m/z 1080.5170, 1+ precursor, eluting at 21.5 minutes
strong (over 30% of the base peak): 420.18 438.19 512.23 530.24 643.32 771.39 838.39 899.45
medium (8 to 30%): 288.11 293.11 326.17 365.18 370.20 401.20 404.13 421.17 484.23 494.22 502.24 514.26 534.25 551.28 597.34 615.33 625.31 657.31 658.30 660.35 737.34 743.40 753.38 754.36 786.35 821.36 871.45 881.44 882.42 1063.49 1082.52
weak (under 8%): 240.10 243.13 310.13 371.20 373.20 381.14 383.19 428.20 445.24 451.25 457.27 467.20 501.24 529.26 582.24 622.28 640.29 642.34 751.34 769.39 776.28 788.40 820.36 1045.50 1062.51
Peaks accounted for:
* 310.13 = y2+ +QY
* 438.19 = y3+ +Q
* 551.28 = y4+ +I
* 737.34 = y6+ +GE
* 838.39 = y7+ +T
* 243.13 = b2+ +EI
* 401.20 = b4+ +TG
* 530.24 = b5+ +E
* 643.32 = b6+ +I
* 771.39 = b7+ +Q
* 899.45 = b8+ +Q
* 420.18 = y3-H2O+
* 534.25 = y4-NH3+
* 820.36 = y7-H2O+
* 821.36 = y7-NH3+
* 383.19 = b4-H2O+
* 512.23 = b5-H2O+
* 625.31 = b6-H2O+
* 753.38 = b7-H2O+
* 754.36 = b7-NH3+
* 881.44 = b8-H2O+
* 882.42 = b8-NH3+
* 373.20 = a4+
* 502.24 = a5+
* 615.33 = a6+
* 871.45 = a8+
* 1062.51 = precursor-H2O+
* 1063.49 = precursor-NH3+
* 288.11 = int(TGE)
* 370.20 = int(IQQ)
* 371.20 = int(EIQ)
Best match: EITGEIQQY
Confidence: 0.99
Not ruled out: none close
Mods: none
Chemical formula: C47H73N11O18
Theoretical neutral mass: 1079.5135 Da
Bonds covered: 7 of 8
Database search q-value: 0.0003
Observed mass: 1079.510 Da

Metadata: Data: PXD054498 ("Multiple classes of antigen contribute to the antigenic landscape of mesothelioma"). Organism of origin: Homo sapiens. Was there a digestion step? No, the peptides were measured without protease treatment. Source instrument: Bruker Daltonics timsTOF series.